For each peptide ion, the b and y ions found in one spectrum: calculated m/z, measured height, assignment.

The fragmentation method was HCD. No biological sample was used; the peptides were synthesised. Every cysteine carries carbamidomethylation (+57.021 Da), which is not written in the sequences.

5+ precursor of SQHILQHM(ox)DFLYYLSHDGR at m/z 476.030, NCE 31
175.12[158] y1,
216.10[116] b2,
232.14[407] y2,
242.62[239] y4^2,
283.14[17] y7^3,
286.13[359] y5^2,
337.49[20] y8^3,
342.67[350] y6^2,
347.17[181] y3,
353.16[274] b3,
369.51[83] b9^3,
422.72[65] b7^2,
424.21[441] y7^2,
424.21[441] y10^3,
466.24[144] b4,
484.23[216] y4,
496.24[71] b8^2,
505.74[364] y8^2,
553.76[809] b9^2,
562.28[22] y9^2,
571.26[999] y5,
579.32[74] b5,
627.29[344] b10^2,
683.83[57] b11^2,
684.34[574] y6,
707.38[74] b6,
844.44[17] b7,
847.41[138] y7,
1010.47[46] y8

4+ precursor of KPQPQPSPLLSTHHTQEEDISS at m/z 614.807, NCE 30
106.05[300] y1,
193.08[248] y2,
226.15[47] b2,
290.17[38] b5^2,
338.69[19] b6^2,
354.21[76] b3,
382.21[109] b7^2,
430.73[41] b8^2,
487.28[32] b9^2,
543.82[42] b10^2,
579.32[231] b5,
593.32[37] b16^3,
636.33[89] b17^3,
679.34[81] b18^3,
717.69[999] b19^3,
755.38[59] b20^3,
763.41[115] b7,
774.92[45] b14^2,
784.39[96] b21^3,
889.47[36] b16^2,
973.55[42] b9,
1018.51[39] b18^2,
1076.03[339] b19^2

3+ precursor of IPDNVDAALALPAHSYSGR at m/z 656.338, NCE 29
175.12[30] y1,
211.14[48] b2,
232.14[9] y2,
319.17[22] y3,
326.17[33] b3,
353.67[229] y6^2,
389.19[44] y7^2,
437.71[794] y8^2,
440.21[40] b4,
482.24[65] y4,
494.25[142] y9^2,
529.77[66] y10^2,
539.28[50] b5,
569.27[193] y5,
586.31[71] y11^2,
621.83[76] y12^2,
654.31[26] b6,
657.35[90] y13^2,
699.87[16] b14^2,
706.33[150] y6,
714.87[216] y14^2,
725.35[33] b7,
743.39[11] b15^2,
764.40[50] y15^2,
777.36[100] y7,
796.38[221] b8,
821.42[76] y16^2,
868.44[45] b17^2,
874.42[999] y8,
878.93[115] y17^2,
909.47[95] b9,
927.46[121] y18^2,
980.50[161] b10,
987.50[104] y9,
1058.54[106] y10,
1093.59[28] b11,
1171.62[40] y11,
1242.66[18] y12,
1313.70[5] y13,
1428.72[12] y14

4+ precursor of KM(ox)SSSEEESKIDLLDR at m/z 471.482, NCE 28
175.12[351] y1,
202.12[59] y3^2,
258.66[48] y4^2,
276.14[41] b2,
290.15[452] y2,
333.64[61] b6^2,
363.17[72] b3,
398.16[25] b7^2,
403.23[583] y3,
436.76[136] y7^2,
449.56[41] y11^3,
450.20[236] b4,
480.28[639] y8^2,
516.31[292] y4,
537.23[436] b5,
544.80[692] y9^2,
609.32[999] y10^2,
631.34[405] y5,
666.28[397] b6,
673.84[172] y11^2,
684.30[359] b12^2,
740.85[60] b13^2,
744.43[328] y6,
795.32[95] b7,
872.52[41] y7,
924.36[26] b8,
959.55[41] y8